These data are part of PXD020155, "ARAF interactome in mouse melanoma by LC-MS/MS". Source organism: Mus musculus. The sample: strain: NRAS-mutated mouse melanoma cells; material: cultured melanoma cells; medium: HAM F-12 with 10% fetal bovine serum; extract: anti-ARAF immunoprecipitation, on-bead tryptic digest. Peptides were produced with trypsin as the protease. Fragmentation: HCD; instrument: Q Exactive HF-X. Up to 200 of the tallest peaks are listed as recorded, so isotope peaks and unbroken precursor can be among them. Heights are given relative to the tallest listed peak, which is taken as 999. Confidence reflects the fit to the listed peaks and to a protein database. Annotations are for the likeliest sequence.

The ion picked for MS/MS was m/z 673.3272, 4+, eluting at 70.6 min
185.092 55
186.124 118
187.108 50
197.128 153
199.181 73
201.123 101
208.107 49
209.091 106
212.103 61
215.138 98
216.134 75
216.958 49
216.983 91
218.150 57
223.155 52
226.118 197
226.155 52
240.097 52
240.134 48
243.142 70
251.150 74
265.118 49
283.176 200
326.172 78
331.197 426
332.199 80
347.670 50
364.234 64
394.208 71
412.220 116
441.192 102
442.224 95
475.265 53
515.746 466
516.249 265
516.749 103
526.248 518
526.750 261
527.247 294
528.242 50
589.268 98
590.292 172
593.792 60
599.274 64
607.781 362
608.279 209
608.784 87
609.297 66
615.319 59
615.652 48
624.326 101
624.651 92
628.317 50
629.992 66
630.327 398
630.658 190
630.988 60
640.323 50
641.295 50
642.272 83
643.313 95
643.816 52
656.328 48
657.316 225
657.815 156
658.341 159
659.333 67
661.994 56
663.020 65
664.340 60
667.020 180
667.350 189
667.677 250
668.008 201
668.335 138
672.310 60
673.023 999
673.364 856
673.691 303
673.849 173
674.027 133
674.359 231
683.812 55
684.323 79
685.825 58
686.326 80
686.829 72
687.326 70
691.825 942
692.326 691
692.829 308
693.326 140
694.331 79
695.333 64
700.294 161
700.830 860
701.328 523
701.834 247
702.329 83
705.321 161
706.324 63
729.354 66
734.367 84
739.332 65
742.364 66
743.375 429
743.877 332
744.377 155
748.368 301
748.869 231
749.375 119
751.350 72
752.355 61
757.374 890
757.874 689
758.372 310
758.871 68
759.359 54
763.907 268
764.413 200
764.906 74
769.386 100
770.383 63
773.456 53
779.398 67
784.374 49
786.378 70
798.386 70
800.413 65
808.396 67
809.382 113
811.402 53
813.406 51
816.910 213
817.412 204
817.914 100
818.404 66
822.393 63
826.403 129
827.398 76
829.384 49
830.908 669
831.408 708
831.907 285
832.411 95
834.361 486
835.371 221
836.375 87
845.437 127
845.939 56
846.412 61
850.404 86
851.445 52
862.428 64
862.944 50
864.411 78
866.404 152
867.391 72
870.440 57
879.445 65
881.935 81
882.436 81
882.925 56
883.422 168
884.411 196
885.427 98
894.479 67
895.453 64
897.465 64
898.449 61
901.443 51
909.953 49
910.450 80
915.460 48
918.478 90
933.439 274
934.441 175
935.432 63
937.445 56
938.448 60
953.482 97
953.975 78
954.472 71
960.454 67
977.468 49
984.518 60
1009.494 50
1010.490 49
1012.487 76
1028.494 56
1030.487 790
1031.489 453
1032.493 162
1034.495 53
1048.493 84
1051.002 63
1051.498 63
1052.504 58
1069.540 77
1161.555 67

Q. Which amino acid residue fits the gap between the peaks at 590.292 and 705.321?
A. Difference 115.029, in line with aspartate (D) (residue mass 115.027).

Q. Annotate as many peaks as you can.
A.
mz,ion
331.197,y(3)
590.292,y(5)
705.321,y(6)
834.361,y(7)
933.439,y(8)
1030.487,y(9)
515.746,y(9)++
347.670,b(5)++
526.248,b(8)++
607.781,b(9)++
657.316,b(10)++
700.830,b(11)++
757.374,b(12)++
830.908,b(13)++
1051.002,b(17)++
216.134,y(2)-H2O
442.224,y(4)-NH3
811.402,y(14)-H2O++
599.274,b(9)-NH3++
691.825,b(11)-H2O++
748.368,b(12)-H2O++
822.393,b(13)-NH3++
185.092,PS internal
187.108,VS internal
197.128,PV internal
201.123,SL internal
226.118,QP internal
326.172,PVE internal
700.294,PVEDMQ internal
332.199,y(3) isotope
516.249,y(9)++ isotope
516.749,y(9)++ 2nd isotope
526.750,b(8)++ isotope
527.247,b(8)++ 2nd isotope
608.279,b(9)++ isotope
608.784,b(9)++ 2nd isotope
657.815,b(10)++ isotope
692.326,b(11)-H2O++ isotope
692.829,b(11)-H2O++ 2nd isotope
693.326,b(11)-H2O++ 3rd isotope
701.328,b(11)++ isotope
701.834,b(11)++ 2nd isotope
706.324,y(6) isotope
748.869,b(12)-H2O++ isotope
749.375,b(12)-H2O++ 2nd isotope
757.874,b(12)++ isotope
758.372,b(12)++ 2nd isotope
758.871,b(12)++ 3rd isotope
831.408,b(13)++ isotope
831.907,b(13)++ 2nd isotope
832.411,b(13)++ 3rd isotope
835.371,y(7) isotope
836.375,y(7) 2nd isotope
934.441,y(8) isotope
1031.489,y(9) isotope
1032.493,y(9) 2nd isotope
1051.498,b(17)++ isotope

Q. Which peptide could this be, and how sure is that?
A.
#1 RHREDIEDYVSLFPVEDMQPSK, probability 99%

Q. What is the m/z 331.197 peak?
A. The m/z 331.197 peak is y(3), meaning the last 3 residues (PSK), charge 1+.